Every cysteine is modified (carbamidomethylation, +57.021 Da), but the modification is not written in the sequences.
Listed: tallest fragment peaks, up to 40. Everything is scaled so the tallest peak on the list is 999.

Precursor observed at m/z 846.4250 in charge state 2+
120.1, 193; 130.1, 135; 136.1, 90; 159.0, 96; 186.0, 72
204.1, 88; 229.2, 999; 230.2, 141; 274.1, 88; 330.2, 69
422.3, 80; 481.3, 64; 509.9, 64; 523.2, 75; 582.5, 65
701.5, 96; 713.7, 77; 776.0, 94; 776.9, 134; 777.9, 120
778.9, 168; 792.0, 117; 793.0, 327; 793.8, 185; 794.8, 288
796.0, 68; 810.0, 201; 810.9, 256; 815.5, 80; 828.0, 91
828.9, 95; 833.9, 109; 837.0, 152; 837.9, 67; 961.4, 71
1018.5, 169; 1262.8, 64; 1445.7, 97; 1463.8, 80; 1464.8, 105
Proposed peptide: TPPAGVFYQGWSATPI, fairly confident, 90%
Theoretical neutral mass: 1690.8355 Da
Bond coverage: 5 of 15
Residues whose order the peaks leave open: T1-V6, F7-Q9, W11-A13, P15-I16
Annotation: [(229.2, "y2"), (120.1, "imm(F)"), (1018.5, "b10"), (1445.7, "b14-H2O"), (159.0, "imm(W)"), (136.1, "imm(Y)"), (815.5, "b8-H2O"), (1463.8, "b14"), (523.2, "b6"), (961.4, "b9"), (330.2, "y3")]

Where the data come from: Protease for the digest: trypsin. These are HCD spectra acquired on Orbitrap Fusion. Fragment m/z values are accurate only to about 0.5.